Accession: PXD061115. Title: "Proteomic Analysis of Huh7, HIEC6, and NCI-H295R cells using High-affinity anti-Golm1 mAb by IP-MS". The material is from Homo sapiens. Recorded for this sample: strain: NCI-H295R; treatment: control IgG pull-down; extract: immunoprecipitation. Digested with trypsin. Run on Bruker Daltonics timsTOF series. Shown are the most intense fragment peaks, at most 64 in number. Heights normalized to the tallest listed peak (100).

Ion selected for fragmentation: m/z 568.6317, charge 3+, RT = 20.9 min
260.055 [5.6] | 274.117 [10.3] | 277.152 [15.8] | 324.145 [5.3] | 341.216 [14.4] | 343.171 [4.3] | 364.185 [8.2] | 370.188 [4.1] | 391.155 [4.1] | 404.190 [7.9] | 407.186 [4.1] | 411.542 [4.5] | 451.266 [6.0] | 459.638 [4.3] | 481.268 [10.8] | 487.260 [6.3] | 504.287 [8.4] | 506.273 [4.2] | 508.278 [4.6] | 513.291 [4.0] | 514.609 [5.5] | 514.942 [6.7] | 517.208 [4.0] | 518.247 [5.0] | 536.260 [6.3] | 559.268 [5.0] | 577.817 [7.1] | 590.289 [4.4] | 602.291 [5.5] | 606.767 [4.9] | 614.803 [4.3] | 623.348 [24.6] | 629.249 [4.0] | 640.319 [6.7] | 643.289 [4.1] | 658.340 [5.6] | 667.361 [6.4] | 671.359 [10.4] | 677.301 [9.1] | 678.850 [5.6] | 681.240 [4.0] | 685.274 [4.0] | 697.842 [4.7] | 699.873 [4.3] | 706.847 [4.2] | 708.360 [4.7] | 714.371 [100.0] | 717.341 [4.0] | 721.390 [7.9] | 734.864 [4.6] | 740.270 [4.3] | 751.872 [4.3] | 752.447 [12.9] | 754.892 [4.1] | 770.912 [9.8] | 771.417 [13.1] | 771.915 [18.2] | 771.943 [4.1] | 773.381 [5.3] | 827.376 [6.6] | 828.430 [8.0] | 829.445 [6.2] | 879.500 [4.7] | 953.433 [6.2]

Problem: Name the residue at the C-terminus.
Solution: K, that is, lysine.

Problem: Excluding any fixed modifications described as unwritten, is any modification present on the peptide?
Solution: No reportable modification.

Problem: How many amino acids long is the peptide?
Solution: 14 amino acid residues.

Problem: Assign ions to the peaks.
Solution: b_2 277.152; y_3 341.216; y_4-18 451.266; y_9^2+ 504.287; y_6 623.348; y_11^2+ 678.850; y_12^2+ 714.371; y_13^2+ 770.912; y_13^2+ 13C 771.417; y_13^2+ 13C2 771.915; y_8 879.500

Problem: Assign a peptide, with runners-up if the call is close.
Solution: YLAWYQQKPGQPPK
Assignment confidence: near certain, 99%

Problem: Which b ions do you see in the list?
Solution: b2.

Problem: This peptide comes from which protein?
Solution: Immunoglobulin kappa variable 4-1 (IGKV4-1, P06312), residues 58 to 71.

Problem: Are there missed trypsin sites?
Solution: No missed cleavages.

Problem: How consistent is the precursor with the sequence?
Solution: The deviation from the calculated m/z of 568.6350 is -5.8 ppm.